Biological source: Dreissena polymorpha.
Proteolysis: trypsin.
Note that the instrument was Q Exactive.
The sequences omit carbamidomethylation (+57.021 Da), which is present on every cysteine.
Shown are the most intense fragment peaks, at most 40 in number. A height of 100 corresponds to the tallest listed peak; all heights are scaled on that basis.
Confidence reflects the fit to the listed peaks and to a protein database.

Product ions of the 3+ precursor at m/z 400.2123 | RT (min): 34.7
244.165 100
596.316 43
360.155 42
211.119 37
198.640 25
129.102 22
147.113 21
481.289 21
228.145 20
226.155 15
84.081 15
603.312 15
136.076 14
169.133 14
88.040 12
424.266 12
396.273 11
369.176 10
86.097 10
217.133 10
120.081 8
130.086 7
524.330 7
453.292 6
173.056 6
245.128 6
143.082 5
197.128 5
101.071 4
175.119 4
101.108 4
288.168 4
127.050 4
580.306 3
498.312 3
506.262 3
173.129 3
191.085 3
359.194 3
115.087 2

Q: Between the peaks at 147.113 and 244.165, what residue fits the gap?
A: The distance between the peaks is 97.052, which fits the residue mass of proline (P), 97.053.

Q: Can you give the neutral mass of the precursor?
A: Take the m/z, subtract 1.00728, multiply what remains by 3, and you get 1197.615 Da.

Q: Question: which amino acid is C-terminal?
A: Lysine, K.

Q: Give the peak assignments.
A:
* 84.081 = imm. K-NH3
* 88.040 = imm. D
* 101.108 = imm. K
* 120.081 = imm. F
* 129.102 = y1-H2O
* 130.086 = y1-NH3
* 147.113 = y1
* 169.133 = internal PV-CO
* 173.056 = internal GD
* 197.128 = internal PV
* 211.119 = b2-NH3
* 217.133 = internal PF-CO
* 226.155 = y2-H2O
* 228.145 = b2
* 244.165 = y2
* 245.128 = internal PF
* 359.194 = y3
* 360.155 = internal DPF
* 369.176 = internal PVGD
* 396.273 = a4
* 424.266 = b4
* 453.292 = a5
* 481.289 = b5
* 506.262 = y4
* 596.316 = b6
* 603.312 = y5

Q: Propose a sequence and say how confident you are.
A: ARPVGDPFDPK - 99%

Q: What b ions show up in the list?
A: b2, b4, b5 and b6.